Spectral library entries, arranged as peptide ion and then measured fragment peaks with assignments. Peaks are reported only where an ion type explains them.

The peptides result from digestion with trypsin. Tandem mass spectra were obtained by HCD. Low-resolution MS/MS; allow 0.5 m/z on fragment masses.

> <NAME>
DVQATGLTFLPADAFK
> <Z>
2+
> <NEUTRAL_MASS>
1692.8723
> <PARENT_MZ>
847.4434
	187.13 70 a2
	215.18 31 b2
	343.22 51 b3
	414.30 31 b4
	554.40 24 b6-H2O
	648.50 100 y6
	761.68 25 y7
	908.69 41 y8
	1009.66 63 y9
	1010.75 50 y9 isotope
	1122.78 28 y10
	1179.86 55 y11
	1280.84 42 y12
	1281.93 36 y12 isotope
//
Confidence: very high

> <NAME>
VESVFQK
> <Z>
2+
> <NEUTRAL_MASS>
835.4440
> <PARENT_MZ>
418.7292
	120.18 74 Imm-F
	129.16 41 y1-H2O
	147.11 15 y1
	201.20 100 a2
	229.13 36 b2
	257.23 17 y2-H2O
	258.21 29 y2-NH3
	275.23 23 y2
	298.22 12 b3-H2O
	387.22 8 a4
	397.19 9 b4-H2O
	422.31 38 y3
	521.40 10 y4
	608.45 91 y5
	609.42 9 y5 isotope
	719.39 15 y6-H2O
	737.48 38 y6
	738.63 9 y6 isotope
//
Confidence: very high